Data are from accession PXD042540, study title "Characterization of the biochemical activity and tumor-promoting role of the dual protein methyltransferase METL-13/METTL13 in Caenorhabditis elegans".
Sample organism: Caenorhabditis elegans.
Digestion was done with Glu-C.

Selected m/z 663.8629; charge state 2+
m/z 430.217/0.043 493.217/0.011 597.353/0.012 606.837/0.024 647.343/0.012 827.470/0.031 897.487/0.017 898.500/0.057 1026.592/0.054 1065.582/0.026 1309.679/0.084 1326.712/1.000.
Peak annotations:
597.353 b11++
606.837 y11++
827.470 y8
897.487 b8
898.500 y9
1026.592 y10
1065.582 b10
1326.712 p
Possible sequences:
1. NWKAGLNLPAKD, very high
Modifications: none; Calculated mass: 1325.7092 Da; Precursor mass error: +1.6 ppm; Matched intensity: 89%; Cleavages seen: 7 of 11; Protein match: ATP-dependent RNA helicase cgh-1 (cgh-1, Q95YF3); Position in protein: 18-29; Neutral mass: 1325.711 Da; Peptide ends: one end was not made by the enzyme